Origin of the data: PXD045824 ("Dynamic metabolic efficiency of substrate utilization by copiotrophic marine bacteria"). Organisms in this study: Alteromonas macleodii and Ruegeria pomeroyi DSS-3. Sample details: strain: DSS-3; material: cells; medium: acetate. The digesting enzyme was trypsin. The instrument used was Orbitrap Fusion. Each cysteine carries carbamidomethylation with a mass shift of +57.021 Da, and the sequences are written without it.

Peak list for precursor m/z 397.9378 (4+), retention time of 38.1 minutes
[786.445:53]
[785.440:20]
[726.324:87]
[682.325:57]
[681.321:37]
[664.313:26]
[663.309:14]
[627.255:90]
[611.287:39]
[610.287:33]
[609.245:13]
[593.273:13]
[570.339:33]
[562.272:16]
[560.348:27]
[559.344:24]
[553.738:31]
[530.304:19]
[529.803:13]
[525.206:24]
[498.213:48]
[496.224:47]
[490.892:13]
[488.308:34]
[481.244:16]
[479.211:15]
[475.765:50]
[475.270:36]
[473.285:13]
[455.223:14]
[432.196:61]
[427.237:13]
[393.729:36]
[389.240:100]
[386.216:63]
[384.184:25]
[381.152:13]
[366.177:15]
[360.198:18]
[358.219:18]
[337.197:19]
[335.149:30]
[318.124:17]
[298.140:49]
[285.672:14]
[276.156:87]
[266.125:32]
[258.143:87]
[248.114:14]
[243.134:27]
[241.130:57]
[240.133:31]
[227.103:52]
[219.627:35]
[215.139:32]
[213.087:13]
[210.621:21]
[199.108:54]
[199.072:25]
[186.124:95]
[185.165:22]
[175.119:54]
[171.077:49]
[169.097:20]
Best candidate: TRQPDGAHVEYCR
Assignment confidence: very high
Modified residues: only the fixed ones
Elemental formula: C65H101N23O22S
Protein: Phospho-2-dehydro-3-deoxyheptonate aldolase (SPO1942, Q5LS28)
Organism: Ruegeria pomeroyi
Order not fixed by the main ion series: T1-Q3, G6-A7
Marked peaks: y4 (627.255), y5 (726.324), b3 (386.216), y6^2+ (432.196), b2-NH3 (241.130), y1 (175.119), y3 (498.213), y8^2+ (496.224), internal GAH (266.125), y9^2+ (553.738), y2 (335.149), a3 (358.219), y2-NH3 (318.124), internal HVE (366.177), y4-H2O (609.245), internal DGAH (381.152)
Likely interfering peptide: THDNGVPIANR (3+), giving y3 (360.198), y4 (473.285), b5 (525.206), y5 (570.339)